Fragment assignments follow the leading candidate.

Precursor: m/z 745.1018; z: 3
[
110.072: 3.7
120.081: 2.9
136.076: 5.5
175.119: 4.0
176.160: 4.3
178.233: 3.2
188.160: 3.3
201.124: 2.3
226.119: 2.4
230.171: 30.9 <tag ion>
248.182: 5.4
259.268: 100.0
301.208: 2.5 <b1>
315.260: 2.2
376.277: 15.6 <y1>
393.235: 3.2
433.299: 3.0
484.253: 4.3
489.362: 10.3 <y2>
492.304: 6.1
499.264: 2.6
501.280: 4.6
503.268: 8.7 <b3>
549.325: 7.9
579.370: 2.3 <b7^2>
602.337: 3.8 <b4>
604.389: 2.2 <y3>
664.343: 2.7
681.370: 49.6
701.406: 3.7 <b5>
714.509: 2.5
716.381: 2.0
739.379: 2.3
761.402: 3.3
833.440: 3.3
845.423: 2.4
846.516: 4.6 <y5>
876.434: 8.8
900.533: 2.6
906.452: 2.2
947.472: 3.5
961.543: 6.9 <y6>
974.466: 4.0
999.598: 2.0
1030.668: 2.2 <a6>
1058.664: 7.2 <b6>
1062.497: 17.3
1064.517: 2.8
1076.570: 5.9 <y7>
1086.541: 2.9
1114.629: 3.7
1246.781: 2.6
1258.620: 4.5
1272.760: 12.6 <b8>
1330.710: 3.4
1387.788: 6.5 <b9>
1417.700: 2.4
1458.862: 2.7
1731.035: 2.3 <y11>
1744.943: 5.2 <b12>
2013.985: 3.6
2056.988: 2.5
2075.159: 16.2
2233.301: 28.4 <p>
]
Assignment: [TMT6plex]-ASDVVK[TMT6plex]VDDELDLK[TMT6plex] (0.99)
Mods: a TMT 6/10/11-plex tag on the N-terminus, a TMT 6/10/11-plex tag on K6 and a TMT 6/10/11-plex tag on K14 | Elemental formula: C90[13C]12H172N19[15N]3O32 | Theoretical neutral mass: 2232.2822 Da | Mass error: +0.6 ppm | Share of listed intensity explained: 33% | Bond coverage: 11 of 13 | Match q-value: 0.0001 | Source protein: Small ribosomal subunit protein bS1 homolog (ypfD, P38494) | Species: Bacillus subtilis | Precursor neutral mass: 2232.284 Da

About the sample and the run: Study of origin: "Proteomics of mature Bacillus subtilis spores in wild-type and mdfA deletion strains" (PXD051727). Taxonomy: Bacillus subtilis PY79. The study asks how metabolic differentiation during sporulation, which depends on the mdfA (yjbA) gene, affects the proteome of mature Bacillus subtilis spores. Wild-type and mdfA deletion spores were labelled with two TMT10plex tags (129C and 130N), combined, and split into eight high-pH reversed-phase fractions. Sample details: strain: PY79; material: mature spores; extract: high pH reversed-phase peptide fraction; fraction: 3. Cleavage enzyme: trypsin. Acquired on Orbitrap Fusion.